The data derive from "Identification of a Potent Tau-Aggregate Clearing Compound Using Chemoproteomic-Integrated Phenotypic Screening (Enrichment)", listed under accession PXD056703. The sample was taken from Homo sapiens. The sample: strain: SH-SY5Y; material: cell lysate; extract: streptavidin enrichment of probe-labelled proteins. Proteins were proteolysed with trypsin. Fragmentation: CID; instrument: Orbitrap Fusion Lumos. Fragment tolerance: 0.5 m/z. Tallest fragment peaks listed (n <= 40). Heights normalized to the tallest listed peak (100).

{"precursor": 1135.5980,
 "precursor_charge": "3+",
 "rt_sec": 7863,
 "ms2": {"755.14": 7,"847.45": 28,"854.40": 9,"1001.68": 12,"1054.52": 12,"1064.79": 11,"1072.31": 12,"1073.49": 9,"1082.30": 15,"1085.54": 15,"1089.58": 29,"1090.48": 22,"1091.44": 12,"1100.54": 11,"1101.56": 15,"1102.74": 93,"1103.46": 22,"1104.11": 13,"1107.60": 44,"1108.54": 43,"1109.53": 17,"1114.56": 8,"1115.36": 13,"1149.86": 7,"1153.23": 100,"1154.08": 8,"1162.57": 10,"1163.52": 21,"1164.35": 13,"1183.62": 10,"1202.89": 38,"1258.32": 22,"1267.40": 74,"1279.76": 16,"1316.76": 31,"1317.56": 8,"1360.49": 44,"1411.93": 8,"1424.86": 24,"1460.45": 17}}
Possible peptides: {"IVSGEAESVEVTPENLQDFVGK(+229.16)PVFTVER": "good, 90%"}
Modifications: a TMT 6/10/11-plex tag on K22
Calculated monoisotopic mass: 3403.7714 Da
Mass error: +0.2 ppm
Bond coverage: 10 of 28
From protein: Lon protease homolog, mitochondrial (LONP1, P36776)
Position in protein: 727-755
Taxon: Homo sapiens
Measured neutral mass: 3403.772 Da
Order not shown by the fragments: I1-E5, E14-K22, P23-R29
Ion assignments:
847.45 y7
854.40 b9-H2O
1054.52 y16²⁺
1100.54 b11
1102.74 y17²⁺
1153.23 y18²⁺
1183.62 b12-H2O
1202.89 y19²⁺
1258.32 y20-H2O²⁺
1267.40 y20²⁺
1279.76 b22²⁺
1316.76 y21²⁺
1360.49 y22²⁺
1424.86 y23²⁺
1460.45 y24²⁺